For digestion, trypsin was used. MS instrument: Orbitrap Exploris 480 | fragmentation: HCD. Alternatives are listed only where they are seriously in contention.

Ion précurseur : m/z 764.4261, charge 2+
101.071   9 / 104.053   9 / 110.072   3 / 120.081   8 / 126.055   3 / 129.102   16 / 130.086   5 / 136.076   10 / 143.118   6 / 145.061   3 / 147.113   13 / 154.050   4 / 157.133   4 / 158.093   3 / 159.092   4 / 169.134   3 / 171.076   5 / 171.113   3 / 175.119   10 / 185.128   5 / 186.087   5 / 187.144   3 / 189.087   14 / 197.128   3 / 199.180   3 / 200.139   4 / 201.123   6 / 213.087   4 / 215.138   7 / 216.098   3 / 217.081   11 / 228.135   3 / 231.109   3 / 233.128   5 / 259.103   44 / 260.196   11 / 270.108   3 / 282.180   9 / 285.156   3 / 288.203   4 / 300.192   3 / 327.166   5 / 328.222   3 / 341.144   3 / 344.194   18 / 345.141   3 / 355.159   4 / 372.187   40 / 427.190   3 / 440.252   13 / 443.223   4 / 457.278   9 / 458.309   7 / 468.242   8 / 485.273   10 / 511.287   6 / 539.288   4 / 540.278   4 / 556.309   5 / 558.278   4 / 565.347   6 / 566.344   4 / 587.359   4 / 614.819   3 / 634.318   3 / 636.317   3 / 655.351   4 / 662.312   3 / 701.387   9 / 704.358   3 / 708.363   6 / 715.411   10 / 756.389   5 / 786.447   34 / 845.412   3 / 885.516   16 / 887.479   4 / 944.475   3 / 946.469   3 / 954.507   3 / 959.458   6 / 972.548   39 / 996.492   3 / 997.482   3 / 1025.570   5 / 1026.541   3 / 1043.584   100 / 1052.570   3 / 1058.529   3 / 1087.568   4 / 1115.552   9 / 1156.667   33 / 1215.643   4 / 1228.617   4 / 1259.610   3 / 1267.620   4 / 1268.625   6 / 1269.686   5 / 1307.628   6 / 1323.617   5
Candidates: {"SGNLIASVAQEGLIR": "99%"}
Molecular formula: C65H114N20O22 | Theoretical neutral mass: 1526.8417 Da | Intensity explained: 56% | Neutral mass: 1526.838 Da | Order not fixed by the main ion series: S1-G2, Q10-E11, G12-L13
Assignments:
175.12  y1+
288.20  y2+
458.31  y4+
715.41  y6+
786.45  y7+
885.52  y8+
972.55  y9+
1043.58  y10+
1156.67  y11+
145.06  b2+
259.10  b3+
372.19  b4+
485.27  b5+
556.31  b6+
158.09  y1-NH3+
1025.57  y10-H2O+
355.16  b4-NH3+
468.24  b5-NH3+
539.29  b6-NH3+
231.11  a3+
344.19  a4+
457.28  a5+
143.12  VA-CO internal
157.13  IA-CO internal
171.11  VA internal
185.13  IA internal
200.14  NL-CO internal
228.14  NL internal
285.16  GNL internal
101.07  Imm-Q